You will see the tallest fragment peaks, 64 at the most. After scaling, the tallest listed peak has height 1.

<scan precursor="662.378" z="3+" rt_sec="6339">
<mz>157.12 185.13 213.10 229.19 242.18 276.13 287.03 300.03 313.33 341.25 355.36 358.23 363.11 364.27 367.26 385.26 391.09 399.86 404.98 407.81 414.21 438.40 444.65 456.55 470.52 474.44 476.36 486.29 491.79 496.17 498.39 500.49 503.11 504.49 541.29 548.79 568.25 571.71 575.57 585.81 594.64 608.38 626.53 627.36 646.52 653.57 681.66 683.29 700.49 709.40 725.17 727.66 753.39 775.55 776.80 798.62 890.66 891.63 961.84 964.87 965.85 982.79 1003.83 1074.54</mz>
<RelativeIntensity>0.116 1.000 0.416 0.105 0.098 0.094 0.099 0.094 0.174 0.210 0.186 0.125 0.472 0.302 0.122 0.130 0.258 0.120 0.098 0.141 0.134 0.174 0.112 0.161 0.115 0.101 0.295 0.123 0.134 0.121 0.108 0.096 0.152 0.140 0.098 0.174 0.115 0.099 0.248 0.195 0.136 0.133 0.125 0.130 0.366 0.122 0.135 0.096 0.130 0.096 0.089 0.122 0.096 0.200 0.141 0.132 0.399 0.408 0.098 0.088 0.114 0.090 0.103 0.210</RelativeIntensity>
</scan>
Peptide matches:
1) VITALQTALAIDEAVISEK (0.99)
Chemical formula: C88H153N21O30
Cleavages seen: 15 of 18
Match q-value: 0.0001
Precursor neutral mass: 1984.112 Da
Explained peaks: 185.13 -> a(2), 213.10 -> b(2), 276.13 -> y(2), 363.11 -> y(3), 367.26 -> b(4)-H2O, 385.26 -> b(4), 456.55 -> b(9)(2+), 476.36 -> y(4), 498.39 -> b(5), 548.79 -> b(11)(2+), 575.57 -> y(5), 594.64 -> y(11)(2+), 608.38 -> b(6)-H2O, 626.53 -> b(6), 646.52 -> y(6), 727.66 -> b(7), 775.55 -> y(7), 798.62 -> b(8), 890.66 -> y(8), 982.79 -> b(10), 1074.54 -> y(10)

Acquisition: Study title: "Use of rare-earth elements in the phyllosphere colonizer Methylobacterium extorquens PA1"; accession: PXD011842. The sample derives from Methylorubrum extorquens PA1. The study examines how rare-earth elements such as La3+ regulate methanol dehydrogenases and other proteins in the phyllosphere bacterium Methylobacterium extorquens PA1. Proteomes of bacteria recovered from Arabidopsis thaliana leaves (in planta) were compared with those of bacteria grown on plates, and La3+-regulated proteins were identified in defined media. Proteins were digested with trypsin. Precursors were fragmented using HCD; instrument: Orbitrap Fusion. Expect fragment mass errors of up to 0.5 m/z.